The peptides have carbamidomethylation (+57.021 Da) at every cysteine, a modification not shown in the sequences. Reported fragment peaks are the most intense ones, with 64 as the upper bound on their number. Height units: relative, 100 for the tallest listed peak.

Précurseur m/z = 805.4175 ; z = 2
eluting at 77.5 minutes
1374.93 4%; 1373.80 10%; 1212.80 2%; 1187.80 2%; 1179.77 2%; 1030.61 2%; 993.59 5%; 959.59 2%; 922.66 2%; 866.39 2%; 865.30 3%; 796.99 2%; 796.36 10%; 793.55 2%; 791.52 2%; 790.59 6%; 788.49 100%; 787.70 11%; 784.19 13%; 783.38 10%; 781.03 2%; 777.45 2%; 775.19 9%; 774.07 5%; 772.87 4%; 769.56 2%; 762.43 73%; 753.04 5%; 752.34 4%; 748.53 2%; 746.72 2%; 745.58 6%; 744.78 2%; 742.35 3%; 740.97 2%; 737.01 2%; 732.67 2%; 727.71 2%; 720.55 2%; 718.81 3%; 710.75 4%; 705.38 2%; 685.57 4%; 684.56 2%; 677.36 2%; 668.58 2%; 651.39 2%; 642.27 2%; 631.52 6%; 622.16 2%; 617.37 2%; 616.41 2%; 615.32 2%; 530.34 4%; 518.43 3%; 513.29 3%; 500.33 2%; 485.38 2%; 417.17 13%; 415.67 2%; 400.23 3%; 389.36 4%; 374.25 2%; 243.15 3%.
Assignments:
243.15: y2-H2O
745.58: y7
746.72: y7+i
752.34: b7
796.36: prec-H2O(2+)
993.59: b10
1179.77: b11
1373.80: y13
1374.93: y13+i
Possible sequences:
* HVGEEVTIGAWVANK | 0.90
Molecular formula: C72H112N20O22
Calculated monoisotopic mass: 1608.8260 Da
Mass error: -3.5 ppm
Bond coverage: 5 of 14
Protein: Asparagine--tRNA ligase (asnS, P39772)
Residues: 11-25
Organism: Bacillus subtilis

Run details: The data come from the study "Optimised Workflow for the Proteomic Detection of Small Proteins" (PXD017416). The sample material stems from Bacillus subtilis subsp. subtilis str. 168. Conditions of this sample: strain: 168 trp+; material: cells; extract: Lys-C digest; method: LTQ Orbitrap Elite, CID. The experiment used CID for fragmentation. Low-resolution MS/MS; allow 0.5 m/z on fragment masses.